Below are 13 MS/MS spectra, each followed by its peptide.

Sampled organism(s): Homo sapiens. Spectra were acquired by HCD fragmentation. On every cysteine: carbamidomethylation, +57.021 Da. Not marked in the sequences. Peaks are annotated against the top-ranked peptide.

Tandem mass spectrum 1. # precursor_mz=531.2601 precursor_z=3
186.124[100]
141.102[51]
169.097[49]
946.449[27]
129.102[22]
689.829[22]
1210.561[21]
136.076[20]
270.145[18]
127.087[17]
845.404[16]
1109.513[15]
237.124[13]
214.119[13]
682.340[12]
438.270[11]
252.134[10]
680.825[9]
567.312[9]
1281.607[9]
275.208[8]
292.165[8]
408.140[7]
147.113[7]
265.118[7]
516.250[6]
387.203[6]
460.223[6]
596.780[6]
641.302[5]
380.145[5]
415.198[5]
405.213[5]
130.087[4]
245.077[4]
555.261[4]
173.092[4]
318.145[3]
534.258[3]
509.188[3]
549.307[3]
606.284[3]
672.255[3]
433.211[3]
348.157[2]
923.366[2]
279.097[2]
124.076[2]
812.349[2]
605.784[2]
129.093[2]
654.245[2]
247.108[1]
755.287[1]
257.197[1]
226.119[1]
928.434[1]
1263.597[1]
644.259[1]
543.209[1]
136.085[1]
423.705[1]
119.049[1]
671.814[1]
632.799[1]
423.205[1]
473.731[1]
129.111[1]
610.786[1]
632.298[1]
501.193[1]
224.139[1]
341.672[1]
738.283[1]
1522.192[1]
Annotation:
ion	m/z
y1	147.11
y2	275.21
y3	438.27
y4	567.31
y5	682.34
y5^2	341.67
y6	845.40
y6^2	423.21
y7	946.45
y7^2	473.73
y8	1109.51
y8^2	555.26
y9	1210.56
y9^2	605.78
y10	1281.61
y10^2	641.30
y11^2	689.83
y11^3	460.22
b2	214.12
y1-H2O	129.10
y1-NH3	130.09
y2-H2O	257.20
y4-H2O	549.31
y7-H2O	928.43
y9-H2O^2	596.78
y10-H2O	1263.60
y10-H2O^2	632.30
y11-H2O^2	680.83
a2	186.12
PA-CO internal	141.10
PA internal	169.10
AT internal	173.09
TY-CO internal	237.12
DE internal	245.08
TY-H2O internal	247.11
PAT-H2O internal	252.13
TY internal	265.12
PAT internal	270.15
YD internal	279.10
YK internal	292.17
TYD internal	380.15
YDE internal	408.14
PATY internal	433.21
TYDE internal	509.19
PATYT internal	534.26
YTYD internal	543.21
Y immonium	136.08
y6^2+i	423.71
y10-H2O^2+i	632.80
First choice: NVPATYTYDEYKK
Match confidence: very high, 99%

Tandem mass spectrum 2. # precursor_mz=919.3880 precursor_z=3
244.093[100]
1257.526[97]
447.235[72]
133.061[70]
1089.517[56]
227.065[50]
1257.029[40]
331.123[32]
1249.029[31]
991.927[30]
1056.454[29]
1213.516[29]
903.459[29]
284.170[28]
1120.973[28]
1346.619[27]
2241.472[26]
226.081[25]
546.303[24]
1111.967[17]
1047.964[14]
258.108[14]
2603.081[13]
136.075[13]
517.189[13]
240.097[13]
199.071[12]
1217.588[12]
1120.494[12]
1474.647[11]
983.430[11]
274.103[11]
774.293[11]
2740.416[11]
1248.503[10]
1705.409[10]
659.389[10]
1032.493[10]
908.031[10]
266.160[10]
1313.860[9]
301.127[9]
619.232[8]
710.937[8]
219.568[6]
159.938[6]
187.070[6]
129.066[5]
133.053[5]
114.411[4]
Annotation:
ion	m/z
y2	284.17
y3	447.24
y4	546.30
y5	659.39
y7	903.46
y8	1032.49
y9	1089.52
y10	1217.59
y11	1346.62
y16^2	991.93
y17^2	1056.45
y18^2	1120.49
y20^2	1213.52
y21^2	1257.03
b2	244.09
b3	331.12
b5	517.19
b7	774.29
y2-H2O	266.16
y16-NH3^2	983.43
y18-NH3^2	1111.97
y21-NH3^2	1248.50
b2-H2O	226.08
b2-NH3	227.07
GE internal	187.07
EQ-H2O internal	240.10
EQ internal	258.11
SGE internal	274.10
YH internal	301.13
Y immonium	136.08
y21^2+i	1257.53
First choice: DQSGEQESEYEQEQGEDELVYHK
Match confidence: very high, 99%

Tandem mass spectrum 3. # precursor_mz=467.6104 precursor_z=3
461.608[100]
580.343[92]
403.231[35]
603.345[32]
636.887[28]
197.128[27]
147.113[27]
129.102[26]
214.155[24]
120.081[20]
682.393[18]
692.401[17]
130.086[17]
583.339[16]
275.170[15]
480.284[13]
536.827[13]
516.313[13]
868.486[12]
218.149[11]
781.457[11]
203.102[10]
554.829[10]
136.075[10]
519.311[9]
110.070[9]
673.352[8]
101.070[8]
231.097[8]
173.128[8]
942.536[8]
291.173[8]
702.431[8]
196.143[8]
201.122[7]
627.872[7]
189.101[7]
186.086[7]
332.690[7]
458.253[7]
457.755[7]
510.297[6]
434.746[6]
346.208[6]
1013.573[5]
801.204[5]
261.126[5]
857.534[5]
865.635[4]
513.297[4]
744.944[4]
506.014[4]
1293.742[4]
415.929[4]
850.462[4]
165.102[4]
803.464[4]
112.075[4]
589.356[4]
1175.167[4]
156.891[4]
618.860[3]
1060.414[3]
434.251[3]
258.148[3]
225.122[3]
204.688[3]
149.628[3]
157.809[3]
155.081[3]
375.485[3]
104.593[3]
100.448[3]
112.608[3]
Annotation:
ion	m/z
y1	147.11
y2	218.15
y3	275.17
y4	346.21
y5	403.23
y6	516.31
y7	603.35
y9	803.46
y10^2	480.28
y11^2	536.83
y12^2	580.34
y13^2	636.89
y1-H2O	129.10
y1-NH3	130.09
y2-NH3	201.12
y3-NH3	258.15
y10-NH3	942.54
b2-NH3	225.12
b5-NH3^2	291.17
b6-NH3	682.39
b7-NH3	781.46
b8-NH3	868.49
b8-H2O^2	434.25
b8-NH3^2	434.75
b10-H2O^2	519.31
b11-H2O^2	554.83
b12-H2O^2	583.34
b13-H2O^2	618.86
a1	101.07
a2	214.16
precursor-H2O^3	461.61
GAG internal	186.09
First choice: QLSLRTVSLGAGAK
Match confidence: very high, 99%

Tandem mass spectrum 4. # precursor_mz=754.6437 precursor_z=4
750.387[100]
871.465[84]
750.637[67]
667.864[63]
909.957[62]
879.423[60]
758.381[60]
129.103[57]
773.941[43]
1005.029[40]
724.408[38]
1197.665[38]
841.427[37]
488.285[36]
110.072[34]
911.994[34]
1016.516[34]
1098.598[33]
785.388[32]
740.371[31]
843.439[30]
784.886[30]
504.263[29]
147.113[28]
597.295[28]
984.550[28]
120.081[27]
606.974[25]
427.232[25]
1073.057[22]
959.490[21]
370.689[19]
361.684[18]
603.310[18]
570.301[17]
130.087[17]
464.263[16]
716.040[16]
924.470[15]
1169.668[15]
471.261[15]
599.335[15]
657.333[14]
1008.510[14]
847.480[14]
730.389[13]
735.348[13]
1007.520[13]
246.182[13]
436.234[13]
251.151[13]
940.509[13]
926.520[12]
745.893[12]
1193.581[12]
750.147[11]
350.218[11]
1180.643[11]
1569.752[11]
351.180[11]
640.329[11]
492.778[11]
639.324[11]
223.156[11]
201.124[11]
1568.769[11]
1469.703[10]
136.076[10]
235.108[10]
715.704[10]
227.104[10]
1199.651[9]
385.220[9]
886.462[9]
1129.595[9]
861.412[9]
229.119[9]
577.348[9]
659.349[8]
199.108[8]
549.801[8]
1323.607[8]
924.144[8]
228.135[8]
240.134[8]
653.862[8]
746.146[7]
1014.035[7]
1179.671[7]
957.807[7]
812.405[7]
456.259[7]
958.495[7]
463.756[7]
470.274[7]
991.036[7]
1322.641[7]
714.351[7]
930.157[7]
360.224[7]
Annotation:
ion	m/z
y1	147.11
y2	246.18
y3	360.22
y4	488.29
y5	603.31
y6	750.39
y7	879.42
y8	1007.52
y8^2	504.26
y10	1193.58
y10^2	597.30
y12	1469.70
y12^2	735.35
y13	1568.77
y13^2	784.89
y14^2	841.43
y15^2	909.96
y15^3	606.97
y16^2	959.49
y17^2	1016.52
y18^2	1073.06
y18^3	715.70
y19^2	1129.60
b3	385.22
b4	456.26
b5	570.30
b6	657.33
b7	758.38
b8	871.47
b8^2	436.23
b9	984.55
b9^2	492.78
b10	1098.60
b10^2	549.80
b11	1197.67
b11^2	599.34
b12^2	667.86
b13^2	724.41
b14^2	773.94
b15^2	847.48
b16^2	911.99
b17^2	940.51
b18^2	1005.03
b22^3	843.44
y1-H2O	129.10
y1-NH3	130.09
y4-H2O	470.27
y4-NH3	471.26
y7-H2O	861.41
b6-H2O	639.32
b7-H2O	740.37
b7-H2O^2	370.69
b8-H2O^2	427.23
b11-NH3	1180.64
b12-NH3^2	659.35
a7	730.39
a11	1169.67
precursor-H2O^4	750.15
VE-CO internal	201.12
HI-CO internal	223.16
LN internal	228.14
VE internal	229.12
HI internal	251.15
VHI internal	350.22
NVH internal	351.18
LNVH internal	464.26
H immonium	110.07
F immonium	120.08
y18^3+i	716.04
y13^2+i	785.39
First choice: RVEANSTLLNVHIVFEGEKEFDQNVK
Match confidence: very high, 99%

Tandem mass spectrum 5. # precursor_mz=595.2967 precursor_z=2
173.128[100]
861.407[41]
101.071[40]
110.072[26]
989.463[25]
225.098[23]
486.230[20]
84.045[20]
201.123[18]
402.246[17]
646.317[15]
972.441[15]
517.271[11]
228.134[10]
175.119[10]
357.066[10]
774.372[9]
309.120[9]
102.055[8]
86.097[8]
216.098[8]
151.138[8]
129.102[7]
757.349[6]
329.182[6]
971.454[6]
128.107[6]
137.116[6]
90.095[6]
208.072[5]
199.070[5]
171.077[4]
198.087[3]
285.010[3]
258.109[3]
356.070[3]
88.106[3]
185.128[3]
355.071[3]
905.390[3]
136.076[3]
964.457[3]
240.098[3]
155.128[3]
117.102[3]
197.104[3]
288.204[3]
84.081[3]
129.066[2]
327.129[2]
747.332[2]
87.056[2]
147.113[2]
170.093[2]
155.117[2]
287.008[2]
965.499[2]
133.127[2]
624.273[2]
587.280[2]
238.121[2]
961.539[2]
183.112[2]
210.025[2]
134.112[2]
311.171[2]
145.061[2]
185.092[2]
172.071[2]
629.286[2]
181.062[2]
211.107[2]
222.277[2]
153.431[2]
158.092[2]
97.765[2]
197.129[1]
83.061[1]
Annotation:
ion	m/z
y1	175.12
y2	288.20
y3	402.25
y4	517.27
y5	646.32
y6	774.37
y7	861.41
y8	989.46
b2	201.12
b3	329.18
y1-NH3	158.09
y5-NH3	629.29
y6-NH3	757.35
y8-H2O	971.45
y8-NH3	972.44
y8-H2O^2	486.23
b2-H2O	183.11
b3-H2O	311.17
a2	173.13
QS-H2O internal	198.09
QS internal	216.10
VQ internal	228.13
QE-H2O internal	240.10
QE internal	258.11
E-H2O immonium	84.05
L/I immonium	86.10
N immonium	87.06
Q immonium	101.07
E immonium	102.06
First choice: TVQSQEDNLR
Match confidence: very high, 99%

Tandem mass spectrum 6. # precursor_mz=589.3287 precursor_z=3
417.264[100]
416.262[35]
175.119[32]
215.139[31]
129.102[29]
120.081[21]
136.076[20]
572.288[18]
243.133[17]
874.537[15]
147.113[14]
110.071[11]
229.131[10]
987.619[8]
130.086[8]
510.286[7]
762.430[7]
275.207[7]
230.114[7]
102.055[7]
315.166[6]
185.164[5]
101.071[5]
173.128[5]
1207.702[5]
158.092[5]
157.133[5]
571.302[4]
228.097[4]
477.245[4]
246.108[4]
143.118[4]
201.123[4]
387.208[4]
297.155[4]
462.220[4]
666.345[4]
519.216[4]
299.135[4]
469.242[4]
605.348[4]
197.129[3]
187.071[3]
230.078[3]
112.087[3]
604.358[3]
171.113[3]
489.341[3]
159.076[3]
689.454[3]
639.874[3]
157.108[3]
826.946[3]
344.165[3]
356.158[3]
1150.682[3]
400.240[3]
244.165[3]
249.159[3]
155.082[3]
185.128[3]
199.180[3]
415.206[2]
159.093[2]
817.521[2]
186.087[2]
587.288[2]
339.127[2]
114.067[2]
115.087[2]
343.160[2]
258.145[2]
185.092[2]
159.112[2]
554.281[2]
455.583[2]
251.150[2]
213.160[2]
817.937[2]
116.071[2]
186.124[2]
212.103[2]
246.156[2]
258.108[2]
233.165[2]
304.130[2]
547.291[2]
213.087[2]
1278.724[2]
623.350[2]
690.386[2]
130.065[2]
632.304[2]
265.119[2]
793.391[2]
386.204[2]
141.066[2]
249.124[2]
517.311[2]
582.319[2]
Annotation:
ion	m/z
y1	147.11
y2	275.21
y4	489.34
y6	689.45
y7	817.52
y8	874.54
y9	987.62
y10	1150.68
y11	1207.70
y11^2	604.36
y12^2	639.87
y15^2	762.43
y16^2	826.95
b2	243.13
y1-H2O	129.10
y1-NH3	130.09
y16-H2O^2	817.94
a2	215.14
GTA-H2O internal	212.10
SGT-H2O internal	228.10
GTA internal	230.11
SGT internal	246.11
GQVT internal	386.20
Q immonium	101.07
E immonium	102.06
Y immonium	136.08
First choice: IESGTAGYLGQVTTIKK
Match confidence: very high, 99%

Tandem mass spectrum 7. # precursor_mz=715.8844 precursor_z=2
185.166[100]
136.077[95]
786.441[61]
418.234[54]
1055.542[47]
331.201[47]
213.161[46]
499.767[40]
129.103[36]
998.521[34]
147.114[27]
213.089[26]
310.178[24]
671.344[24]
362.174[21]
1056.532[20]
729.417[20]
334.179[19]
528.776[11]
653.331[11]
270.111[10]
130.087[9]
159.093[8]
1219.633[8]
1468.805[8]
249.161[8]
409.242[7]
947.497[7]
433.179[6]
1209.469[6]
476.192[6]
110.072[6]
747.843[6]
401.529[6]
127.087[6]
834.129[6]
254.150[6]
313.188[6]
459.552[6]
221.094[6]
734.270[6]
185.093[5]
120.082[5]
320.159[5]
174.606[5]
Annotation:
ion	m/z
y1	147.11
y3	331.20
y4	418.23
y7	729.42
y8	786.44
y10	998.52
y10^2	499.77
y11	1055.54
b2	213.16
y1-H2O	129.10
y1-NH3	130.09
y3-H2O	313.19
a2	185.17
SP internal	185.09
PD internal	213.09
YG internal	221.09
GPD internal	270.11
LYG internal	334.18
Y immonium	136.08
First choice: VLYGPDGPTISPSK
Match confidence: very high, 99%

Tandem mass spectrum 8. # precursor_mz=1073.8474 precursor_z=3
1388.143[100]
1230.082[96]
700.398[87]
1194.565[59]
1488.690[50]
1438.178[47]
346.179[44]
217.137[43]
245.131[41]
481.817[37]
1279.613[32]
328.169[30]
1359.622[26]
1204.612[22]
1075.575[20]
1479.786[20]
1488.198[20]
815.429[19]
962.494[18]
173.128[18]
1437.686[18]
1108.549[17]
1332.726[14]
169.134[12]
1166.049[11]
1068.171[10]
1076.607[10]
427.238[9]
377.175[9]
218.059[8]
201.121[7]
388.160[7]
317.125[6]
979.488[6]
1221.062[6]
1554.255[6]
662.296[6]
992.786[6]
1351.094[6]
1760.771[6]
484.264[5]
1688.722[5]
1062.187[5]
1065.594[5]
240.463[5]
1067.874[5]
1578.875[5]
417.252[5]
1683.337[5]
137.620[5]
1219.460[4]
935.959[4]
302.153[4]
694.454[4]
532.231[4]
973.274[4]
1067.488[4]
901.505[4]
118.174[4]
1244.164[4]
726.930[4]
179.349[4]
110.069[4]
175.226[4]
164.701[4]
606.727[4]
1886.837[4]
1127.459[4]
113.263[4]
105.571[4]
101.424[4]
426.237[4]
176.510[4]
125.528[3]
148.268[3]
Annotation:
ion	m/z
y3	377.18
y6	700.40
y7	815.43
y8	962.49
y9	1075.58
y10	1204.61
y11	1332.73
y12	1479.79
y13	1578.88
y16^2	979.49
y18^2	1108.55
y19^2	1166.05
y20^2	1194.57
y21^2	1230.08
y22^2	1279.61
y23^2	1359.62
y24^2	1388.14
y25^2	1437.69
y26^2	1488.20
b2	245.13
b3	346.18
b6	662.30
y21-H2O^2	1221.06
y23-NH3^2	1351.09
b3-H2O	328.17
b4-H2O	427.24
b5-H2O	484.26
a2	217.14
precursor-NH3^3	1068.17
TV-CO internal	173.13
TV internal	201.12
GC internal	218.06
VGC internal	317.13
y25^2+i	1438.18
y26^2+i	1488.69
First choice: IMTVGCVAGDEESYEVFKELFDPIISDR
Match confidence: very high, 99%

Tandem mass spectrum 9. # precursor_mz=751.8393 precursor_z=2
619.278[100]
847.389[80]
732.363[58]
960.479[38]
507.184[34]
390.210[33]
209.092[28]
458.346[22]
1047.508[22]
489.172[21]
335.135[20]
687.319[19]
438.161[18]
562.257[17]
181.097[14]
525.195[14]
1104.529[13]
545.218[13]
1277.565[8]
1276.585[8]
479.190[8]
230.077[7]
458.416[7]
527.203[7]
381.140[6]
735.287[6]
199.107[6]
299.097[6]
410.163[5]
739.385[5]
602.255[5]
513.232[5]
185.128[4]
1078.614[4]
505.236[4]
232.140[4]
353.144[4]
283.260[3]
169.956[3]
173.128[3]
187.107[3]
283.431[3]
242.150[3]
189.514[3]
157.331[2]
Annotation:
ion	m/z
y2	232.14
y4	390.21
y5	505.24
y6	562.26
y7	619.28
y8	732.36
y9	847.39
y10	960.48
y11	1047.51
y12	1104.53
y14	1276.59
y15^2	687.32
y7-NH3	602.26
b2-H2O	209.09
b4-H2O	381.14
b5-H2O	438.16
b6-H2O	525.20
a2	199.11
GN[Deamidated]G internal	230.08
First choice: EPGN[Deamidated]GSLDLGGDSAGR
Match confidence: very high, 99%

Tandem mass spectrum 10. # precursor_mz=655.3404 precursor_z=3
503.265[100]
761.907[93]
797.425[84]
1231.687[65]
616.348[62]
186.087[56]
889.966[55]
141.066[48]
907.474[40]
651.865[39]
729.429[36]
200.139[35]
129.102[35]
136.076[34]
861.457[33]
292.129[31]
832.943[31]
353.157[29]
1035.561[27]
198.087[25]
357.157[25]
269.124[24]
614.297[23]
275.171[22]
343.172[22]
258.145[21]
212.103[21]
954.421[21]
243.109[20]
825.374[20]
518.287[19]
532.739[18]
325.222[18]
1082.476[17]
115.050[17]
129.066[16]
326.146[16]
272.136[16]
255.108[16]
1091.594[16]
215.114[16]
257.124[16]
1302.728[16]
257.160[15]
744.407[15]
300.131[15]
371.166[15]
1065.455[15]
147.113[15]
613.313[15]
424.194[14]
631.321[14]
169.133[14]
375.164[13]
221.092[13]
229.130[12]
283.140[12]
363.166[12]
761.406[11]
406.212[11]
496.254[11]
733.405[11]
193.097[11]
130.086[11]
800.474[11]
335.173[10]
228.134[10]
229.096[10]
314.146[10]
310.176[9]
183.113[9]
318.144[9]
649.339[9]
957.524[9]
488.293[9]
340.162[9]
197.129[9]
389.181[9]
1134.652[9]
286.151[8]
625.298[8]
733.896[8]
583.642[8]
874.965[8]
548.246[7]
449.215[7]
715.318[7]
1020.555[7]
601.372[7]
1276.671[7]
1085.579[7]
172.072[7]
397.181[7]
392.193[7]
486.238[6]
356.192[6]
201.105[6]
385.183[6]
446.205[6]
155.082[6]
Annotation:
ion	m/z
y1	147.11
y2	275.17
y3	406.21
y4	503.27
y5	631.32
y6	744.41
y7	907.47
y8	1035.56
y8^2	518.29
y10	1231.69
y10^2	616.35
y11	1302.73
y11^2	651.87
y13^2	761.91
y14^2	797.43
y15^2	832.94
y16^2	861.46
y17^2	889.97
b2	115.05
b3	186.09
b4	243.11
b5	300.13
b6	371.17
y1-H2O	129.10
y1-NH3	130.09
y2-H2O	257.16
y2-NH3	258.15
y3-NH3	389.18
y4-NH3	486.24
y5-NH3	614.30
b6-H2O	353.16
b7-H2O	424.19
b10-H2O	715.32
a4	215.11
a5	272.14
a6	343.17
precursor-H2O^3	649.34
GA internal	129.07
PV-CO internal	169.13
GY-CO internal	193.10
PV internal	197.13
GY internal	221.09
AGGA internal	257.12
AGY internal	292.13
PVK internal	325.22
QPM internal	357.16
AAGY internal	363.17
PVKYI internal	601.37
PVKYIQ internal	729.43
Y immonium	136.08
First choice: GGAGGAAGYAPVKYIQPMQK
Match confidence: very high, 99%

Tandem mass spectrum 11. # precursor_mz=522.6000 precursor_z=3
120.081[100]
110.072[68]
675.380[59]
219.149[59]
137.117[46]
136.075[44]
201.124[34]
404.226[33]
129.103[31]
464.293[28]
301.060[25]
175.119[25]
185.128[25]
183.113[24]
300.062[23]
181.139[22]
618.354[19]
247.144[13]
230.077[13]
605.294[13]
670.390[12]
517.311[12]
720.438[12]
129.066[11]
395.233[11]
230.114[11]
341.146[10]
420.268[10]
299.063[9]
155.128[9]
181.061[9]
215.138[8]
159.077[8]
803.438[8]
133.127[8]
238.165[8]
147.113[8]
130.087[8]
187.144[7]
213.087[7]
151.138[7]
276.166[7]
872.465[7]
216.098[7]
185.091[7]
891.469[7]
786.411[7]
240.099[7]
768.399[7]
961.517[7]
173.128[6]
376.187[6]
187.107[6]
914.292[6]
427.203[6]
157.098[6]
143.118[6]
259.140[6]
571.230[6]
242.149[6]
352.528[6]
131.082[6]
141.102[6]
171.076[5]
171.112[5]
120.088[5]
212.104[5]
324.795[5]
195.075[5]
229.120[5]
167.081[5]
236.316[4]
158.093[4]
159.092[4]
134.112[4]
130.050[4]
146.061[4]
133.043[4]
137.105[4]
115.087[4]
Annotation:
ion	m/z
y1	175.12
y2	276.17
y3	404.23
y4	517.31
y5	618.35
y6	675.38
y7	803.44
y9	961.52
b2	247.14
b3	376.19
b5	605.29
y1-NH3	158.09
y2-NH3	259.14
y7-NH3	786.41
y8-H2O	872.47
a2	219.15
F immonium	120.08
First choice: FVETQASQGTLQTR
Match confidence: high, 90%

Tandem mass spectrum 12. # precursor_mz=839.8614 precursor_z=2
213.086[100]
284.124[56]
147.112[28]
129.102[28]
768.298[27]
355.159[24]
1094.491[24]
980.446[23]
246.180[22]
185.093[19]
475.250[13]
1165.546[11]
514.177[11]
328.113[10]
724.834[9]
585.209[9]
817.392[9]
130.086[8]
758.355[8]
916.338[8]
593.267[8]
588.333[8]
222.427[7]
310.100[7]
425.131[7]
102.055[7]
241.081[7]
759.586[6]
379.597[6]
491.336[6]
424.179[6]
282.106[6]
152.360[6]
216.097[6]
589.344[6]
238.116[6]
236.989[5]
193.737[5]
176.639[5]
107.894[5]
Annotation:
ion	m/z
y1	147.11
y2	246.18
y4	475.25
y5	588.33
y10	1165.55
y13^2	724.83
b3	328.11
b5	514.18
b6	585.21
y1-H2O	129.10
y1-NH3	130.09
b3-H2O	310.10
b4-H2O	425.13
PDA internal	284.12
PDAA internal	355.16
First choice: DDPDAANYNDINDVK
Match confidence: very high, 99%

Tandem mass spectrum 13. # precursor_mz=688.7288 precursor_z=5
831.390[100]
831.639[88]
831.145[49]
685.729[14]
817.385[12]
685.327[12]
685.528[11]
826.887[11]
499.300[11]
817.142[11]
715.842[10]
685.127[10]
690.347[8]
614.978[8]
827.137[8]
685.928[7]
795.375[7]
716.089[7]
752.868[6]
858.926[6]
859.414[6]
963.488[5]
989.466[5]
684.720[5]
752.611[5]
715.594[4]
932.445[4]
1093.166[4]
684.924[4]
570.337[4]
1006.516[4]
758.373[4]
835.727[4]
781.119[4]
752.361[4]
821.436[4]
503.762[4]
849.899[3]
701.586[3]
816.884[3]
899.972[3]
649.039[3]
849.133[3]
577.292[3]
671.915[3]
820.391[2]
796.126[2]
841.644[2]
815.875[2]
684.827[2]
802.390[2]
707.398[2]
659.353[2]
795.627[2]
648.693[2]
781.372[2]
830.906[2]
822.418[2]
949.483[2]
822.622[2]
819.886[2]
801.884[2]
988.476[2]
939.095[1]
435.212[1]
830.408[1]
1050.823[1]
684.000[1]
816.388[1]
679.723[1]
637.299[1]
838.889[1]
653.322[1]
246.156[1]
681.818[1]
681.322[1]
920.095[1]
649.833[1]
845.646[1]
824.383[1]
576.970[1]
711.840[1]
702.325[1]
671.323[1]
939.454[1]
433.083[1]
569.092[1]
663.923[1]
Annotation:
ion	m/z
y2	246.16
y5	499.30
y6	570.34
y7	707.40
y9	821.44
y11	949.48
y12	1006.52
y12^2	503.76
y13^2	577.29
y17^2	758.37
y18^2	801.88
y19^2	830.41
y20^2	858.93
y21^2	932.45
y32^5	637.30
b9	989.47
y20-H2O^2	849.90
precursor-H2O^5	685.13
precursor-NH3^5	685.33
precursor-NH3^5+i	685.53
precursor-NH3^5+2i	685.73
precursor-NH3^5+3i	685.93
y18^2+i	802.39
y19^2+i	830.91
First choice: [Acetyl]-GASFDRAIEMERGNFGGSFAGSFGGAGGHAPGVAR
Match confidence: high, 90%